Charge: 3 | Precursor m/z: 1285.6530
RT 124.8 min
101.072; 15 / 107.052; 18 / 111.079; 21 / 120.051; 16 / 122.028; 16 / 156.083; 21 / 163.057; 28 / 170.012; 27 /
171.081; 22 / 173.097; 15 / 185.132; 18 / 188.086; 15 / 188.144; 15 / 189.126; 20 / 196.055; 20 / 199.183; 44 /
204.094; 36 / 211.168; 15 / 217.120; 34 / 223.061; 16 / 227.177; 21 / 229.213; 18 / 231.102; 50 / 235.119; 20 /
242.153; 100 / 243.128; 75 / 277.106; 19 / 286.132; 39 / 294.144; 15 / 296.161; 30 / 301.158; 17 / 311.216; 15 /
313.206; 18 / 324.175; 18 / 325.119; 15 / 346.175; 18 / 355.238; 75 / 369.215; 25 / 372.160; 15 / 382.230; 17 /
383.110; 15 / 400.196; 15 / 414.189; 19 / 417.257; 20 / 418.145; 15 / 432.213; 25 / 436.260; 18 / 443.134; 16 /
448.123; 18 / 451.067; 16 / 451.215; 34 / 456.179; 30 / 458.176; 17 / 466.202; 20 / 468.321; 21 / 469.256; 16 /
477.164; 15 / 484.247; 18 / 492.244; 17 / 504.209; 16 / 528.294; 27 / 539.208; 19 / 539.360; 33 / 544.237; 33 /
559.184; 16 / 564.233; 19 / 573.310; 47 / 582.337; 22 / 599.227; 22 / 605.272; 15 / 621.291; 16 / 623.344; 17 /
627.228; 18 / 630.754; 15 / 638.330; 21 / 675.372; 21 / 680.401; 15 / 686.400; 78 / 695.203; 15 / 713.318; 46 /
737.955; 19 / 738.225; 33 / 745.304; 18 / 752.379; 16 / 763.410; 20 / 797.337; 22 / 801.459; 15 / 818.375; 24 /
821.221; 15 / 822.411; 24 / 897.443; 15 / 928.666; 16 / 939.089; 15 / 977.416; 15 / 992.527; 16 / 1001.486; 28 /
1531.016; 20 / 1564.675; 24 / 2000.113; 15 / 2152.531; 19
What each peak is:
686.400: b6
355.238: b3
199.183: a2
217.120: y2-NH3
539.360: b5
1001.486: y8
227.177: b2
638.330: y5
468.321: b4
492.244: y4-H2O
621.291: y5-NH3
897.443: y7-NH3
101.072: imm. Q
Sequence: IIQLAM(ox)PVNNPQIHEFFLSSTEAQQSYLQEFSK as its M+1 isotope 30% or IIQLAM(ox)PVN(deam)NPQIHEFFLSSTEAQQSYLQEFSK 10% or IIQLAM(ox)PVNN(deam)PQIHEFFLSSTEAQQSYLQEFSK 10%

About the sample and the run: Sample details: organism: Leptospira biflexa; strain: serovar Patoc strain Patoc 1 (Paris); fraction: gel section 11. The peptides come from proteins digested with trypsin. Instrument used: Q Exactive.